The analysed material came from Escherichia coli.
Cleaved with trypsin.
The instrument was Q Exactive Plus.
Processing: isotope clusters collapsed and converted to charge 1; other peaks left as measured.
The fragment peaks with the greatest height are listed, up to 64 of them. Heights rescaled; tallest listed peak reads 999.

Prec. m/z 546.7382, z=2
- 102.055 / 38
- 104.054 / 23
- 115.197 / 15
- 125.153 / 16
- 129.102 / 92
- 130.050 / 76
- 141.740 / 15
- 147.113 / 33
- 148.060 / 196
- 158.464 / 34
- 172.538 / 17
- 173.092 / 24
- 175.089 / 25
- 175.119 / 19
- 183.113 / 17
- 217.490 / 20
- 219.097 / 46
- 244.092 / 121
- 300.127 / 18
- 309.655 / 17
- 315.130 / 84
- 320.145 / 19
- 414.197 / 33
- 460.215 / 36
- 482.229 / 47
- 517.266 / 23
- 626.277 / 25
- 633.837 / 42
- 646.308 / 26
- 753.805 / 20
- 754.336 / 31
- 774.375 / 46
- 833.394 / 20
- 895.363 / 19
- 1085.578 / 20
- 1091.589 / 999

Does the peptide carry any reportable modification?
No, none.

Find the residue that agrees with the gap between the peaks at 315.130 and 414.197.
Gap: 99.067 | Match: valine (V) | Residue mass: 99.068

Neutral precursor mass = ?
M = (m/z − 1.00728) × 2 = 1091.462 Da.

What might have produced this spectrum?
1. NEAVETETAE [99%]

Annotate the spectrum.
148.060	y1 +E
219.097	y2 +A
320.145	y3 +T
244.092	b2 +NE
315.130	b3 +A
414.197	b4 +V
130.050	y1-H2O
626.277	b6-H2O
102.055	Imm-E

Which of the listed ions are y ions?
y1, y2 and y3.